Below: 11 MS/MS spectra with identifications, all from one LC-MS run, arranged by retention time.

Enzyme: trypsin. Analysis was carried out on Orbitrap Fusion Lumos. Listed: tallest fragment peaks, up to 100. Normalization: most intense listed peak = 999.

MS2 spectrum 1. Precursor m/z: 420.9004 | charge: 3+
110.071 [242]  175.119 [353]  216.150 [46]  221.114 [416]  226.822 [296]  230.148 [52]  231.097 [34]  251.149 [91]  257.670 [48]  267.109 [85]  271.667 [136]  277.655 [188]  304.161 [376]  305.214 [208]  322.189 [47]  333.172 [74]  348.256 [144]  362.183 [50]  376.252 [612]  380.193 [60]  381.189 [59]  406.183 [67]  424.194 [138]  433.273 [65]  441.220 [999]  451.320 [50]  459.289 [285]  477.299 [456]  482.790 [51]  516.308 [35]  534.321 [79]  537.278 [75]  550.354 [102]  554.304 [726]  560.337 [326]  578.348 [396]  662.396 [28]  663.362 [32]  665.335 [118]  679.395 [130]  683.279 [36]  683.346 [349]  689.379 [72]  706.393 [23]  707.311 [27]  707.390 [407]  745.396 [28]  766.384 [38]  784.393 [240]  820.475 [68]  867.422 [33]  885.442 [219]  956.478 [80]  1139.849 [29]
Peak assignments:
y1 175.119
y2 304.161
y3 441.220
y3^2+ 221.114
y4 554.304
y4^2+ 277.655
y5 683.346
y6 784.393
y7 885.442
b1 376.252
b2 477.299
b3 578.348
b4 707.390
b5 820.475
y3-NH3 424.194
y4-NH3 537.278
y5-H2O 665.335
y5-H2O^2+ 333.172
y6-H2O 766.384
b2-H2O 459.289
b3-H2O 560.337
b4-H2O 689.379
a1 348.256
a3 550.354
a4 679.395
TE internal 231.097
LH internal 251.149
HE internal 267.109
ELH-H2O internal 362.183
ELH internal 380.193
Imm-H 110.071
whole tag 305.214
Top hit: (+304.21)-ATTELHER, 99%
Monoisotopic mass: 1259.6795 Da

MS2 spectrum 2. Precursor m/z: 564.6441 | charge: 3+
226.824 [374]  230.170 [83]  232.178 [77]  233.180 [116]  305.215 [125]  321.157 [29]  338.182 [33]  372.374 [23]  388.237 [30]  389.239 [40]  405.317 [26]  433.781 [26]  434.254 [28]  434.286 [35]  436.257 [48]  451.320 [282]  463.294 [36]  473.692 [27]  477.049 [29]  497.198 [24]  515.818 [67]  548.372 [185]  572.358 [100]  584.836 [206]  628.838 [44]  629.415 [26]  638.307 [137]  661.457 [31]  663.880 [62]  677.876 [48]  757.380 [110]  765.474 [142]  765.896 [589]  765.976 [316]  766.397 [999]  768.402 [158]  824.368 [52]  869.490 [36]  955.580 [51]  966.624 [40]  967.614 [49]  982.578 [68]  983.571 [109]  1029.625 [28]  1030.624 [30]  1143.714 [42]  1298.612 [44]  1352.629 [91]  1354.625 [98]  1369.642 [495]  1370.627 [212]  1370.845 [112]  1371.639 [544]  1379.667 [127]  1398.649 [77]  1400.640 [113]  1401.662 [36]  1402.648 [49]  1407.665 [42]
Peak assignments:
y2 338.182
y4 638.307
y6 824.368
y7^2+ 628.838
b1 436.257
b3^2+ 463.294
b5^2+ 584.836
b6^2+ 677.876
y2-NH3 321.157
whole tag 305.215
Top hit: (+304.21)-MK(+304.21)GENWYR, 90%
Monoisotopic mass: 1690.9110 Da

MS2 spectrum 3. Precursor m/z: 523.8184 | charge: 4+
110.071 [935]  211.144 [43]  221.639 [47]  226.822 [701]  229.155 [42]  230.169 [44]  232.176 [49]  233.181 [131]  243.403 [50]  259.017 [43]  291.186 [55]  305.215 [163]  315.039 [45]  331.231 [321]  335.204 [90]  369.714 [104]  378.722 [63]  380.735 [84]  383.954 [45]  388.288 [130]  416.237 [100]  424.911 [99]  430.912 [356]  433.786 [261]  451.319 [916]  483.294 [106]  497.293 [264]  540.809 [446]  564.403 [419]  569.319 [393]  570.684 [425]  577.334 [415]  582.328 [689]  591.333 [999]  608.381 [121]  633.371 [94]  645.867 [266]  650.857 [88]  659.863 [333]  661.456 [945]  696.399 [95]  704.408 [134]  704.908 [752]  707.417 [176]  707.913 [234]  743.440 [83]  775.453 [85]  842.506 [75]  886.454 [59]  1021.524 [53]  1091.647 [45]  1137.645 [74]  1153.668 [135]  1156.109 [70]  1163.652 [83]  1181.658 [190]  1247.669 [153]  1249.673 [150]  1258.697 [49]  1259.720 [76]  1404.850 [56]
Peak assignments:
y1 451.319
y2 564.403
y3 661.456
y3^2+ 331.231
b6^2+ 497.293
b7^2+ 540.809
b8 1181.658
b8^2+ 591.333
b9^2+ 659.863
b8-H2O 1163.652
b8-H2O^2+ 582.328
b9-H2O^2+ 650.857
a8 1153.668
LP internal 211.144
Imm-H 110.071
whole tag 305.215
Top hit: (+304.21)-RVYAAQSTHLPLK(+304.21), 99%
Monoisotopic mass: 2091.2450 Da

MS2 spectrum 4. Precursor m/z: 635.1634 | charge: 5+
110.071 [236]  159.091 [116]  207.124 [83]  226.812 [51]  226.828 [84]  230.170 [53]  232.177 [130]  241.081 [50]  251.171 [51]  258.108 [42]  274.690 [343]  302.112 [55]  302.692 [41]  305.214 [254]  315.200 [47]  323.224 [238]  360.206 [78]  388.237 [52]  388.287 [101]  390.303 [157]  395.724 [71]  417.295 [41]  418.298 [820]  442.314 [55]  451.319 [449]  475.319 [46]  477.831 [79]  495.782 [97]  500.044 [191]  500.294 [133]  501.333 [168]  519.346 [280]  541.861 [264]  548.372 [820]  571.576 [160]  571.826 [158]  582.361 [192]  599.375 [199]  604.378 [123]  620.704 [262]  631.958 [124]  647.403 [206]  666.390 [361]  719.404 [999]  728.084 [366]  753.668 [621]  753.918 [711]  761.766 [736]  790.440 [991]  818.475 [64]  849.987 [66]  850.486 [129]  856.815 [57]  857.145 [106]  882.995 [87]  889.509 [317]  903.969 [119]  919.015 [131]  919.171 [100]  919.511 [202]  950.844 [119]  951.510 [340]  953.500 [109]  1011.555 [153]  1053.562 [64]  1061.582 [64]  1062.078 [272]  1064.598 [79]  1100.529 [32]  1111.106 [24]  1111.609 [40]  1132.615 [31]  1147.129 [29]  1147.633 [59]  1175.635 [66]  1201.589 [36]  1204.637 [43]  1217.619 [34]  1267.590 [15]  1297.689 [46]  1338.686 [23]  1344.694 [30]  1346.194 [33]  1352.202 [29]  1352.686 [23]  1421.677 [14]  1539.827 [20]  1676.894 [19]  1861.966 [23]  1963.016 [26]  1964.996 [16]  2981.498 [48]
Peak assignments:
y1 451.319
y2^2+ 442.314
y3^2+ 477.831
y4^2+ 541.861
y5^2+ 599.375
y7^3+ 582.361
y8^3+ 620.704
y9^3+ 666.390
y11^3+ 728.084
y12^3+ 761.766
y14^3+ 818.475
y15^3+ 856.815
b1 418.298
b2 604.378
b3 719.404
b4 790.440
b5 889.509
b8 1175.635
a1 390.303
WD internal 302.112
Imm-H 110.071
Imm-W 159.091
whole tag 305.214
y15^3+ isotope 857.145
Top hit: (+304.21)-LWDAVTGQHDK(+304.21)DDQAK(+304.21)K(+304.21), 99%
Monoisotopic mass: 3170.7830 Da

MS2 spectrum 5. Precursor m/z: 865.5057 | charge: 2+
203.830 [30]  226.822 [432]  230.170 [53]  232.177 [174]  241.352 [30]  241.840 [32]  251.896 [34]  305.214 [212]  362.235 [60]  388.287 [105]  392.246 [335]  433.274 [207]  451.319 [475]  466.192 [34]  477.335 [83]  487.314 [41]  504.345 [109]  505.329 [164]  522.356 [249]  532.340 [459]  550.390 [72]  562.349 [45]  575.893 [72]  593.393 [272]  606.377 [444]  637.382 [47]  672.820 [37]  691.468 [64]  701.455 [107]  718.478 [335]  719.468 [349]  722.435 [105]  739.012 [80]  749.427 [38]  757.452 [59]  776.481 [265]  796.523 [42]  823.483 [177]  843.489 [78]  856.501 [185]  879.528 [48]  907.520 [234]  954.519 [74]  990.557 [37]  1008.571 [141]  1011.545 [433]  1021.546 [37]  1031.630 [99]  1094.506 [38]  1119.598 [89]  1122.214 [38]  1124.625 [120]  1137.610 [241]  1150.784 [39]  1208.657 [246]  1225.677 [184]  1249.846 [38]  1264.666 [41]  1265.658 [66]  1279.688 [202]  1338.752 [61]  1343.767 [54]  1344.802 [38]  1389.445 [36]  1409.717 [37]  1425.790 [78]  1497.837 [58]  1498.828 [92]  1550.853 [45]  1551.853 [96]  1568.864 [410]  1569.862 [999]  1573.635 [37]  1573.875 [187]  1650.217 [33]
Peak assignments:
y1 451.319
y2 522.356
y3 593.393
y4 722.435
y5 823.483
y6 954.519
y7 1011.545
y8 1124.625
y9 1225.677
y10 1338.752
b1 392.246
b2 505.329
b3 606.377
b5 776.481
b6 907.520
b7 1008.571
b8 1137.610
b9 1208.657
b10 1279.688
y2-H2O 504.345
b2-H2O 487.314
b4-H2O 701.455
b7-H2O 990.557
b8-H2O 1119.598
a2 477.335
a6 879.528
precursor-H2O^2+ 856.501
whole tag 305.214
Top hit: (+304.21)-SLTLGMTEAAK(+304.21), 99%
Monoisotopic mass: 1728.9941 Da

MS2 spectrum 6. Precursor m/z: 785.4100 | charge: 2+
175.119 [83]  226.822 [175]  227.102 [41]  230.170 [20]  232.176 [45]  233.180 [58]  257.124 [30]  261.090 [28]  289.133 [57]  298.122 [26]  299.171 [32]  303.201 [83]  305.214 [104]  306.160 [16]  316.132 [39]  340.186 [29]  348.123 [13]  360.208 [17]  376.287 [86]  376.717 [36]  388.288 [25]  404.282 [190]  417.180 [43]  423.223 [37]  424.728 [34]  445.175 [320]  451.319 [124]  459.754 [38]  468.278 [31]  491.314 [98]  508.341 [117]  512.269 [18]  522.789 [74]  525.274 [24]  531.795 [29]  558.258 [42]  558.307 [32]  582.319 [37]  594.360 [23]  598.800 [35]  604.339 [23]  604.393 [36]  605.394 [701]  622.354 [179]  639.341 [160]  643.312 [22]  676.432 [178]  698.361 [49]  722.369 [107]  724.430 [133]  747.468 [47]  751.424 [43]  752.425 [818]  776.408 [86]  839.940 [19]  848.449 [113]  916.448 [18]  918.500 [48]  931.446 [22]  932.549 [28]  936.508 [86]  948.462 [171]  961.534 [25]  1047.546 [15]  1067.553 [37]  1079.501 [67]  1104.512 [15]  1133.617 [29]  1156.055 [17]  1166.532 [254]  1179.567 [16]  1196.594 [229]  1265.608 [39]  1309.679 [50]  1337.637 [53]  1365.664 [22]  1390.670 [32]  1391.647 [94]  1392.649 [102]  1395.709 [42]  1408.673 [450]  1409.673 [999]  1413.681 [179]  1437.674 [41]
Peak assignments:
y1 175.119
y2 306.160
y6 722.369
y8 948.462
y9 1079.501
y10 1166.532
b1 404.282
b2 491.314
b3 622.354
b5 848.449
b6 961.534
b8 1133.617
b10 1395.709
y2-NH3 289.133
b3-H2O 604.339
a1 376.287
a3 594.360
precursor-H2O^2+ 776.408
SMP-H2O internal 298.122
SMP internal 316.132
PEI internal 340.186
SMPE internal 445.175
PEITA internal 512.269
PEITAM internal 643.312
whole tag 305.214
Top hit: (+304.21)-VSMPEITAMMR, 99%
Monoisotopic mass: 1568.8049 Da
Probably co-isolated: (+304.21)-YNGLPSMEILGQAAPGK(+304.21) [z=3] - y1 451.319, y2 508.341, b2 582.319, y3 605.394, b3 639.341, y4 676.432, y5 747.468, b4 752.425, y7 932.549, b6 936.508, b7 1067.553, b8 1196.594, b9 1309.679

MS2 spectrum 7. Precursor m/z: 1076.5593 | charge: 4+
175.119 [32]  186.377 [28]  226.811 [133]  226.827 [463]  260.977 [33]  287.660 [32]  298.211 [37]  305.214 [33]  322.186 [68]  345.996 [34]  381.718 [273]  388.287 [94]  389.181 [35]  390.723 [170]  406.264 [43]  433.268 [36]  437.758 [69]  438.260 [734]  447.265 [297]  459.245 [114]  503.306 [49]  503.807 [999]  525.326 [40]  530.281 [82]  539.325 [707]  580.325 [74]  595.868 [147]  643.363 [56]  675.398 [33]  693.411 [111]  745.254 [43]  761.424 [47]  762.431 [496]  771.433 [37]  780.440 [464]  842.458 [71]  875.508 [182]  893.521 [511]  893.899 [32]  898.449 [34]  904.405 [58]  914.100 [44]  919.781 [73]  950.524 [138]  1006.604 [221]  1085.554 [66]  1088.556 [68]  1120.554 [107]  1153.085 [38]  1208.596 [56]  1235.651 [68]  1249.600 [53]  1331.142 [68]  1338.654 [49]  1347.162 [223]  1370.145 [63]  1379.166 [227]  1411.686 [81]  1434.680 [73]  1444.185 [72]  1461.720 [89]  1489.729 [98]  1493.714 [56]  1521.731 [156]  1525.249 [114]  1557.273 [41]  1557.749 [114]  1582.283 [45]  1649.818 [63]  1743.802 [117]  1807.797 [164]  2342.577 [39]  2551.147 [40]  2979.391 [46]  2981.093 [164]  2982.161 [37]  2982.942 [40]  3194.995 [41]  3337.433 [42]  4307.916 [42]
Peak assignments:
y1 175.119
y2 322.186
y3 459.245
y4 530.281
y5 643.363
y6 771.433
y7 842.458
y9 1085.554
y15 1807.797
y15^2+ 904.405
y16^2+ 1120.554
y20^2+ 1379.166
y20^3+ 919.781
y23^2+ 1521.731
y24^2+ 1557.273
b1 406.264
b3 580.325
b4 693.411
b5 780.440
b6 893.521
b7 1006.604
y15-CH4SO 1743.802
y16-CH4SO^2+ 1088.556
y20-CH4SO^2+ 1347.162
y20-H2O^2+ 1370.145
y21-H2O^2+ 1434.680
y23-CH4SO^2+ 1489.729
y24-CH4SO^2+ 1525.249
b4-H2O 675.398
b5-H2O 762.431
b6-H2O 875.508
ILA internal 298.211
PYQ internal 389.181
PYQEK(+304.21) internal 950.524
whole tag 305.214
Top hit: (+304.21)-TSSLSILAIAGVEPYQEK(+304.21)PGEEYM(+15.99)NEAQLAHFR, 99%
Monoisotopic mass: 4302.2128 Da

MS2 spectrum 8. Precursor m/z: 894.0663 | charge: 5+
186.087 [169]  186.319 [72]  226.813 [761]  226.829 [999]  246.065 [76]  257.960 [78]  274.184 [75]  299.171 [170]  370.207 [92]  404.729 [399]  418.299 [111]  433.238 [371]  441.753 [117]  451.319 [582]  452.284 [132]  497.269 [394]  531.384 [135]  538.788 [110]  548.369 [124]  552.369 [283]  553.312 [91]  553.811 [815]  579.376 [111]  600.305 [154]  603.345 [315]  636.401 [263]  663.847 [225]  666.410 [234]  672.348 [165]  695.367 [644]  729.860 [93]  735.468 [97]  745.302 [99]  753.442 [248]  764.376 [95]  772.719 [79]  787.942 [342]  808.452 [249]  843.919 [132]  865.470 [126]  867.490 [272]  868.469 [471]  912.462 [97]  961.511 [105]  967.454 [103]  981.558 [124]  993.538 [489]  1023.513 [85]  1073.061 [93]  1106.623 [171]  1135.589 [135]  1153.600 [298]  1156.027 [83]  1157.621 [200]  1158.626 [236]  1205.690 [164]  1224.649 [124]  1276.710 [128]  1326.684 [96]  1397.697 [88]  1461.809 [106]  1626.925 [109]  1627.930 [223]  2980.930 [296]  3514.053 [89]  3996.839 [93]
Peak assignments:
y1 451.319
y2 552.369
y3 666.410
y4 753.442
y5 868.469
y6 981.558
b1 452.284
b4 695.367
b5 808.452
b6 865.470
b7 993.538
b8 1106.623
b9 1205.690
b10 1276.710
b12 1461.809
y8-NH3 1135.589
LGQ internal 299.171
AGQI internal 370.207
Top hit: (+304.21)-FAGDLGQLVAGQIMQSPAGQTQQGQALAATANGIDSNTK(+304.21), 90%
Monoisotopic mass: 4465.3157 Da

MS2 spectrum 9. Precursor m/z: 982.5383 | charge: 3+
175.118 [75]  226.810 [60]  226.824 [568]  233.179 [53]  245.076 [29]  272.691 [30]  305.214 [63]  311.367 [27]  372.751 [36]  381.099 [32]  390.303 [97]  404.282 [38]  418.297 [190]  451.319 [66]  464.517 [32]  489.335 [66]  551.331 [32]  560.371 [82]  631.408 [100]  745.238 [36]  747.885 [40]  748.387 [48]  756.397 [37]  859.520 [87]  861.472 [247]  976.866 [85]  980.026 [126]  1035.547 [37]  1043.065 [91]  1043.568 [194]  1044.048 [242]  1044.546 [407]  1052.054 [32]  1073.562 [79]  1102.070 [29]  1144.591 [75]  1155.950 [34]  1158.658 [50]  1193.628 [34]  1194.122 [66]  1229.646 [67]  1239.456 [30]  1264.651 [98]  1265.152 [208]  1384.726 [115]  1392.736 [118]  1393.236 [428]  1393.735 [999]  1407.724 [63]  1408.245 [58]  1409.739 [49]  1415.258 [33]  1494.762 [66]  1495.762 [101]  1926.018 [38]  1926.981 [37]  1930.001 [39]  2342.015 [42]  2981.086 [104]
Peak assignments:
y1 175.118
y7 748.387
y8 861.472
y10 1073.562
y11 1144.591
y14^2+ 756.397
y19^2+ 1044.048
y22^2+ 1193.628
y24^2+ 1264.651
b1 418.297
b2 489.335
b3 560.371
b4 631.408
b6 859.520
b9 1158.658
b17^2+ 1043.065
y14-NH3 1494.762
y14-NH3^2+ 747.885
y19-NH3^2+ 1035.547
a1 390.303
precursor-NH3^3+ 976.866
whole tag 305.214
b17^2+ isotope 1043.568
y19^2+ isotope 1044.546
y22^2+ isotope 1194.122
y24^2+ isotope 1265.152
y14-NH3 isotope 1495.762
Top hit: (+304.21)-IAAALDELGYIPNRAPDILSNATSR, 99%
Monoisotopic mass: 2944.5943 Da

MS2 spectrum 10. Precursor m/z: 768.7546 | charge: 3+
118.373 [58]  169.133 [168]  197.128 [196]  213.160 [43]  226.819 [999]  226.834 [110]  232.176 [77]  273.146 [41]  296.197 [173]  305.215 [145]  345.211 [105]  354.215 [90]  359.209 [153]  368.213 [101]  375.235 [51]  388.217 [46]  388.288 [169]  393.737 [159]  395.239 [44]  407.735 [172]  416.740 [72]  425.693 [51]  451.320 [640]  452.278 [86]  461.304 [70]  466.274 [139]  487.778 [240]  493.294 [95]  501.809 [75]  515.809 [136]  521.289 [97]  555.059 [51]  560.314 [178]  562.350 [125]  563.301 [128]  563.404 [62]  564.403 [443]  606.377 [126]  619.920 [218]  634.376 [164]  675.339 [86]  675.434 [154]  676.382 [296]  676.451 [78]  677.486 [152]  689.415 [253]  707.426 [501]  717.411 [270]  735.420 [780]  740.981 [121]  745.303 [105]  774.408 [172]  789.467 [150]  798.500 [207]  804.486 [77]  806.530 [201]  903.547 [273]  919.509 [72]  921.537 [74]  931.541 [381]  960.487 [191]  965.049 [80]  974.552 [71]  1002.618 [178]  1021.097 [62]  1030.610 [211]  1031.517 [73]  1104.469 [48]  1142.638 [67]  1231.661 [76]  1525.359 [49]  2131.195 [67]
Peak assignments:
y3 375.235
y5 560.314
y6 675.339
y7 774.408
y8 960.487
y9 1031.517
b2 563.301
b3 676.382
b4 789.467
b6 974.552
b8-H2O 1142.638
whole tag 305.215
Top hit: (+304.21)-EEILNAVSLAWVDGQSLR, 90%
Monoisotopic mass: 2303.2446 Da

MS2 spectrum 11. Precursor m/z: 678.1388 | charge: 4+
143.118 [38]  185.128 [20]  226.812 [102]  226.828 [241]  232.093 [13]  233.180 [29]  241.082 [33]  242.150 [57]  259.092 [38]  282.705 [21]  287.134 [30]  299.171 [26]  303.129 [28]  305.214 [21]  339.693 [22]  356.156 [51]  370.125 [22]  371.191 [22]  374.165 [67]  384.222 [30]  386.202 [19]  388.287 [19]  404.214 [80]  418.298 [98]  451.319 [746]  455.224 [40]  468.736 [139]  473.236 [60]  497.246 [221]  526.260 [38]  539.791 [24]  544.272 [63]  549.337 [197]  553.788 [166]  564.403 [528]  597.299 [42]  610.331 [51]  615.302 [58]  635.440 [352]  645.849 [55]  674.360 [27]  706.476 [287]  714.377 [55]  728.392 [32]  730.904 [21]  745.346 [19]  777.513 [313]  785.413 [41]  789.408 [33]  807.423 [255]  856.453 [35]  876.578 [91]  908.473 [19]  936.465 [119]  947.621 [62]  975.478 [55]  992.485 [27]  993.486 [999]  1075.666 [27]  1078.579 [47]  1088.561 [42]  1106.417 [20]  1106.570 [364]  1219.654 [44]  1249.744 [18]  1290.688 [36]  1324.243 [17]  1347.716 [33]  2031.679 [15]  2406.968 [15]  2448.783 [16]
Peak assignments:
y1 451.319
y2 564.403
y2^2+ 282.705
y3 635.440
y4 706.476
y5 777.513
y6 876.578
y7 947.621
y11 1249.744
b1 418.298
b2 549.337
b4 807.423
b5 936.465
b6 993.486
b7 1106.570
b8 1219.654
b9 1290.688
b10 1347.716
b4-H2O 789.408
b6-H2O 975.478
b7-H2O 1088.561
a5 908.473
a7 1078.579
LA internal 185.128
SSG internal 232.093
EE-H2O internal 241.082
LAG internal 242.150
EE internal 259.092
SGAA internal 287.134
GAAV internal 299.171
SSGA internal 303.129
whole tag 305.214
Top hit: (+304.21)-LMEEEGILAGISSGAAVAAALK(+304.21), 99%
Monoisotopic mass: 2708.5279 Da